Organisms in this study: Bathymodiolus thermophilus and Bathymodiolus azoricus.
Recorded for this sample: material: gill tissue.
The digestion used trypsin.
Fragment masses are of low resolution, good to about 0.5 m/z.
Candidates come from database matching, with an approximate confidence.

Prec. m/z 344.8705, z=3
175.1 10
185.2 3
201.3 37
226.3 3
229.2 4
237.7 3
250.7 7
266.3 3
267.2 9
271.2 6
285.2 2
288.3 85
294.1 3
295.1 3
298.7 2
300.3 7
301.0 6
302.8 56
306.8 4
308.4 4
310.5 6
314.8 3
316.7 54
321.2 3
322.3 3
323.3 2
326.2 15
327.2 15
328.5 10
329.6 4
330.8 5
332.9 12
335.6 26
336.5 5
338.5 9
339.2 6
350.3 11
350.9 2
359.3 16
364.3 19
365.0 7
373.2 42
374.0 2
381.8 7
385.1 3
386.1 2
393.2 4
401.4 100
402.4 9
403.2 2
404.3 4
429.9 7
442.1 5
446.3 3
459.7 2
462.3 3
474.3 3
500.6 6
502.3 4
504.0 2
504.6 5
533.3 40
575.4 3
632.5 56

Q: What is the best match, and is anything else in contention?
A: NRFDVILR [99%]

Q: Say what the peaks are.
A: {"y1": 175.1, "y2": 288.3, "y3": 401.4, "y3++": 201.3, "b4": 533.3, "b4++": 267.2, "b5": 632.5, "b5++": 316.7, "b6++": 373.2, "b6-H2O++": 364.3, "y3 13C": 402.4}

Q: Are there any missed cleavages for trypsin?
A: The number of missed sites is 1: after R2.

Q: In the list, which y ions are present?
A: y1, y2 and y3.

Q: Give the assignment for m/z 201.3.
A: m/z 201.3, ion y3++, the last 3 residues (ILR), charge 2+.

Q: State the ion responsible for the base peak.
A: The peak at m/z 401.4 belongs to y3, i.e. the last 3 residues (ILR), charge 1+.